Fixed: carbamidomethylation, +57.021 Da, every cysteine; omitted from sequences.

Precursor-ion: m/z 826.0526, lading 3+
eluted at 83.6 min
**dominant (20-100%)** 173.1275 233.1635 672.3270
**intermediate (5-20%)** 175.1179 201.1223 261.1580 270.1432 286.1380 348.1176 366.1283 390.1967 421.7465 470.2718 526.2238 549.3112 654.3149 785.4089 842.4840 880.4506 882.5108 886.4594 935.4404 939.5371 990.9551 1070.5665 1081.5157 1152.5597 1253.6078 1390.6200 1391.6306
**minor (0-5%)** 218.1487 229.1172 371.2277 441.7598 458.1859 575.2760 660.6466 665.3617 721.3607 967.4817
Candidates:
  DSYLQDVQEEEEEPPRGSGIAK (0.60)
Neutral mass: 2475.136 Da
Peak identities:
y2: 218.1487
y9: 882.5108
y9++: 441.7598
y17++: 935.4404
b3: 366.1283
y2-NH3: 201.1223
y4-NH3: 371.2277
y18-NH3++: 990.9551
b3-H2O: 348.1176

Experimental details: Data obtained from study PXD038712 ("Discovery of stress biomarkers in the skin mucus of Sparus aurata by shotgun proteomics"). Species of origin: Sparus aurata. Sample conditions: material: skin mucus; treatment: hypoxia. The digest was prepared with trypsin. What were the spectra measured on? Q Exactive.